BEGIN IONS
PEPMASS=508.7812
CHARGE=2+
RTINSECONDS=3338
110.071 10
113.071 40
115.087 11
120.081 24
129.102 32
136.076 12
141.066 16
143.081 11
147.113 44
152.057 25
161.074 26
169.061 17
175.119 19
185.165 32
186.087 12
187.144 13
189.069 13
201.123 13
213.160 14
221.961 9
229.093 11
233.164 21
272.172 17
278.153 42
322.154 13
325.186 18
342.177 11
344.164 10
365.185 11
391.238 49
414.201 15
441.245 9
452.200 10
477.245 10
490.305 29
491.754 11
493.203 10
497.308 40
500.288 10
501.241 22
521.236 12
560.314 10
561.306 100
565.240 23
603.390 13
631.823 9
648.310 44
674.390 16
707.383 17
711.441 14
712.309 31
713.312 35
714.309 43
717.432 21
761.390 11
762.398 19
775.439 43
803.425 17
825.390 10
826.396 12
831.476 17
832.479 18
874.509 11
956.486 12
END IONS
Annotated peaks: 391.238 is y3+, 147.113 is y1+, 278.153 is y2+, 129.102 is y1-H2O+, 490.305 is y4+, 717.432 is y6+, 832.479 is y7+ iso1, 169.061 is b2-NH3+, 831.476 is y7+, 603.390 is y5+, 186.087 is b2+
Proposed peptide: ANNNLVIMK
Confidence: 99%
Modified residues: none; Monoisotopic mass: 1015.5485 Da; Mass error: -0.6 ppm; Explained intensity: 22%; Cleavages seen: 7 of 8; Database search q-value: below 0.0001; Protein match: diaminopimelate decarboxylase (CHLRE_01g050100v5, A8HNC0); Observed mass: 1015.548 Da

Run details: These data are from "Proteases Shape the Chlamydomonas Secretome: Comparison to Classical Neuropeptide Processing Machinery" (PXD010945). The origin of the sample is Chlamydomonas reinhardtii. Sample conditions: material: soluble secretome of mating gametes; extract: SDS-PAGE gel slice, tryptic digest. enzyme=trypsin. Mass spectrometer used: Orbitrap Fusion.